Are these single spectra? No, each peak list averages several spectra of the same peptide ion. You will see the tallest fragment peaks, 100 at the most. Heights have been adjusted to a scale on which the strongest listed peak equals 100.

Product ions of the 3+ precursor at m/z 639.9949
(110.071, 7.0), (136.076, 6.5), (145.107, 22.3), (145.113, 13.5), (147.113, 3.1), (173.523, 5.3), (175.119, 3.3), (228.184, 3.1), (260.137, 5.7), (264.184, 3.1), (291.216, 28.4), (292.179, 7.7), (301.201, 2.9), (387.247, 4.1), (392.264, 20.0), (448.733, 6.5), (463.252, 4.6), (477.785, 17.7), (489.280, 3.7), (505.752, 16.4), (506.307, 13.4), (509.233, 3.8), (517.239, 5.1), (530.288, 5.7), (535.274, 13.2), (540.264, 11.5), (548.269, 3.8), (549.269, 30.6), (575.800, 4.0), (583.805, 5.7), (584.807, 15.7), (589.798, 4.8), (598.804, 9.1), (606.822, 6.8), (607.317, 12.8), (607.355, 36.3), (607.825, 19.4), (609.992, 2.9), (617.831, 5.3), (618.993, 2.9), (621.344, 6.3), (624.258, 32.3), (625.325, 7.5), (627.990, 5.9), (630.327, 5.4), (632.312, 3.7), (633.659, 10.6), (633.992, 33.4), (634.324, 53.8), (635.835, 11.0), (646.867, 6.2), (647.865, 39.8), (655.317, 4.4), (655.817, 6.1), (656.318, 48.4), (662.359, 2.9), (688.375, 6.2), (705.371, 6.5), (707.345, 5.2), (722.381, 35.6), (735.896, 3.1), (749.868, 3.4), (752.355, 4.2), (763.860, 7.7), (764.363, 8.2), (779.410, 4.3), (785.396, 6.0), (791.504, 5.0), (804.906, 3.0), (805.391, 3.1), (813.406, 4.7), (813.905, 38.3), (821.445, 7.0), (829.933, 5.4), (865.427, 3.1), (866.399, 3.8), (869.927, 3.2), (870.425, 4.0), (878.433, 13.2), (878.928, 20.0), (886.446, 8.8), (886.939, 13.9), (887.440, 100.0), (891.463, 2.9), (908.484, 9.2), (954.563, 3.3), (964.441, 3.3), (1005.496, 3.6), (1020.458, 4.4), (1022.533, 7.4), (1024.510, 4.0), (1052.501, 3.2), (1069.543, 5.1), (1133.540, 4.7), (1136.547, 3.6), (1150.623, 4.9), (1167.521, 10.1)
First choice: [+144.1021]-FGC[+57.0215]DK[+144.1021]NSVDTNTK[+144.1021]
Conf.: firm
Formula: C72[13C]9H132N21[15N]3O27S
Monoisotopic mass: 1916.9627 Da
Backbone bonds with an ion: 12 of 12
Matched peaks:
145.11	tag ion
264.18	a1
291.22	y1
292.18	b1
387.25	int(K[+144.1021]N)
392.26	y2
448.73	b5++
489.28	y3-NH3
505.75	b6++
506.31	y3
509.23	b3
540.26	b7-H2O++
548.27	int(C[+57.0215]DK[+144.1021])
549.27	b7++
589.80	b8-H2O++
598.80	b8++
607.36	y4
624.26	b4
633.99	prec-H2O+++
634.32	prec-NH3+++
647.87	y9++
656.32	b9++
722.38	y5
763.86	b11++
764.36	b11++ iso1
785.40	y11++
804.91	y12-H2O++
813.91	y12++
821.45	y6
891.46	y7-NH3
908.48	y7
1005.50	y8-NH3
1022.53	y8

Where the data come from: The sample comes from Plasmodium falciparum. MS/MS fragmentation: HCD.